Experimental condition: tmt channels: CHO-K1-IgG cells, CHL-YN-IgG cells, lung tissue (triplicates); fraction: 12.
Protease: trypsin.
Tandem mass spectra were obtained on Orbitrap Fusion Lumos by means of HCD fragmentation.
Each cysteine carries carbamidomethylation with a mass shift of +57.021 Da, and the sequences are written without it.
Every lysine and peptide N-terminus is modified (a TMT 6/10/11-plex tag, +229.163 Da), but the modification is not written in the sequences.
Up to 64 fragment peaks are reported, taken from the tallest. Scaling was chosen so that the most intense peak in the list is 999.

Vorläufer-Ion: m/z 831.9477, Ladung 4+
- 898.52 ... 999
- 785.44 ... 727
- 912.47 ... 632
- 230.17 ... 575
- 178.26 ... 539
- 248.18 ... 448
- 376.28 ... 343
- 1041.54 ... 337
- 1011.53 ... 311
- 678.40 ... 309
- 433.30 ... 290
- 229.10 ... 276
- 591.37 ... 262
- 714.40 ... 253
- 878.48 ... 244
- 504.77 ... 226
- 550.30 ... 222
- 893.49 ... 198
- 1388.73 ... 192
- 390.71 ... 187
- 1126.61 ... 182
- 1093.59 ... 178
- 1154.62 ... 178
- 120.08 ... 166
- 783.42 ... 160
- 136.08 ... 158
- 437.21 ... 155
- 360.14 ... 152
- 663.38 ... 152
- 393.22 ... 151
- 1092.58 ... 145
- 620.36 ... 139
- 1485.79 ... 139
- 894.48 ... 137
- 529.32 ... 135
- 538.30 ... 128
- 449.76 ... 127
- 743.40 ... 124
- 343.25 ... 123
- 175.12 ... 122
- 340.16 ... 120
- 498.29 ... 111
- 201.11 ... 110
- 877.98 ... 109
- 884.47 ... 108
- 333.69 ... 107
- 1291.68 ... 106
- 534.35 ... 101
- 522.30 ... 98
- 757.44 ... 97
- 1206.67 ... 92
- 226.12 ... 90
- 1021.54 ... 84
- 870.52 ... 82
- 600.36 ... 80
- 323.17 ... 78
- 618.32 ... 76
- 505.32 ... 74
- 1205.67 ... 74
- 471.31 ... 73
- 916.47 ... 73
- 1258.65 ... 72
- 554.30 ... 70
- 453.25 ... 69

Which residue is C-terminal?
Lysine, written K.

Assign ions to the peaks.
- y1 +K, 376.28
- y2 +G, 433.30
- y3 +T, 534.35
- y4 +G, 591.37
- y5 +S, 678.40
- y7 +SQ, 893.49
- y8 +Q, 1021.54
- y9 +A, 1092.58
- y10 +I, 1205.67
- y15++, 877.98
- b1 +I, 343.25
- b2 +Q, 471.31
- b3 +E, 600.36
- b4 +N, 714.40
- b5 +A, 785.44
- b6 +L, 898.52
- b8 +PM, 1126.61
- a5, 757.44
- a6, 870.52
- PPQ internal, 323.17
- PQN internal, 340.16
- PMM internal, 360.14
- PPQN internal, 437.21
- PQNL internal, 453.25
- PPQNL internal, 550.30
- PPQNLI internal, 663.38
- intact tag, 230.17
- y9 iso1, 1093.59
- y10 iso1, 1206.67

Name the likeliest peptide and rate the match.
IQENALPMMLAEPPQNLIAQSQSGTGK (prob. 99%)
Probably co-isolated: GVSFYEVPPHLFAVADTVYR [z=3] - y1 175.12, y4 538.30, b4 620.36, b5 783.42, b6 912.47, b7 1011.53, y9 1041.54, y10 1154.62, y11 1291.68, y12 1388.73, y13 1485.79